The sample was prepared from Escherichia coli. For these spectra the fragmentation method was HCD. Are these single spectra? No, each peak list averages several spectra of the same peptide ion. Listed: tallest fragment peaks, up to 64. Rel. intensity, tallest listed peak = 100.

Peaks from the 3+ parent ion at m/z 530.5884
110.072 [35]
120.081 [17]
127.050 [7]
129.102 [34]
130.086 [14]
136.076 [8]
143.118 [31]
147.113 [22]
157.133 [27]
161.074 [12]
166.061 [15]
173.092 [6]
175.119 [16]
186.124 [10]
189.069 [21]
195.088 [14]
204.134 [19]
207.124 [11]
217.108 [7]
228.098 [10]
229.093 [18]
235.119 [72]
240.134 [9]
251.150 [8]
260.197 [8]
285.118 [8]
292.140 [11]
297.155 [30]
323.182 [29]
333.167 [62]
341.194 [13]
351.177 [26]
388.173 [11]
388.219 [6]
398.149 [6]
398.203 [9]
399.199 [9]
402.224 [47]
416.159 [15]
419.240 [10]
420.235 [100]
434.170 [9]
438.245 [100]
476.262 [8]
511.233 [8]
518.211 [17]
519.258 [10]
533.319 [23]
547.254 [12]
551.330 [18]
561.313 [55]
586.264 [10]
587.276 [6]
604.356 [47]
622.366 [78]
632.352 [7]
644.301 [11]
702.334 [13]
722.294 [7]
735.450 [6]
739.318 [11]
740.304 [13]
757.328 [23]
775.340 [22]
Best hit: MGS(ph)TGIGNGIAIPHGK
Estimated probability: 0.50
Alternative assignments: MGST(ph)GIGNGIAIPHGK, 0.50
The doubt is over which residue is modified.
Source protein: Nitrogen regulatory protein (ptsN, P69829)
Protein positions: 60-75
Annotated peaks (top candidate): 438.245: y4+, 420.235: y4-H2O+, 622.366: y6+, 110.072: imm. H, 129.102: y1-H2O+, 323.182: y3-H2O+, 757.328: b9-H3PO4+, 147.113: y1+, 189.069: b2+, 204.134: y2+, 229.093: GNG internal, 551.330: y5+, 416.159: b5-H3PO4+, 130.086: y1-NH3+, 341.194: y3+, 161.074: a2+, 292.140: PHG internal, 586.264: b7-H3PO4+, 186.124: y2-H2O+, 419.240: AIPH internal, 735.450: y7+, 587.276: b7-H3PO4+ iso1